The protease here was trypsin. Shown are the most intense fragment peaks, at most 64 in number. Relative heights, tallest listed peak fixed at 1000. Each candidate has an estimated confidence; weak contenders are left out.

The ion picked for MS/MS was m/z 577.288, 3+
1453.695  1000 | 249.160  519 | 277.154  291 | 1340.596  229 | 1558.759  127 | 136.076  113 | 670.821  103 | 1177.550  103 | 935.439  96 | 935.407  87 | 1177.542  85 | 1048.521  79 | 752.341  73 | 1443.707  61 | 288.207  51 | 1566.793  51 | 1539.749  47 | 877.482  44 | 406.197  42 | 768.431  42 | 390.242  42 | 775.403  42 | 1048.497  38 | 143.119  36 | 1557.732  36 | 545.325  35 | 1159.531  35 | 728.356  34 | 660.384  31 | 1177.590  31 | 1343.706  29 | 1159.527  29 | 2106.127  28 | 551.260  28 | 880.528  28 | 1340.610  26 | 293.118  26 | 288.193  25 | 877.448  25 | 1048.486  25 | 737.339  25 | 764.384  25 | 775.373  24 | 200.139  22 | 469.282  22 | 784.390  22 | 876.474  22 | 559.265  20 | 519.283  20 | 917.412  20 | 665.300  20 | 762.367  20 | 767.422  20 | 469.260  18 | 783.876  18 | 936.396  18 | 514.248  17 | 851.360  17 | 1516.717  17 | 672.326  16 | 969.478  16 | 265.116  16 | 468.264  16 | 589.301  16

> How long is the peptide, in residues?
Number of residues: 13.

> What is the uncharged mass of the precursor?
1728.842 Da, i.e. (m/z − 1.00728) × 3.

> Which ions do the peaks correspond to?
* 136.08 = Y immonium
* 249.16 = a2
* 277.15 = b2
* 288.21 = y2
* 293.12 = YE internal
* 390.24 = b3
* 519.28 = ILYE internal
* 660.38 = y5
* 670.82 = y10++
* 775.37 = y12-NH3++
* 775.40 = y6
* 917.41 = y7-H2O
* 935.44 = y7
* 1048.52 = y8
* 1159.53 = y9-H2O
* 1177.55 = y9
* 1340.61 = y10
* 1453.70 = y11
* 1566.79 = y12

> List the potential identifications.
YILYEIC(+57.02)DDKEIR [secure]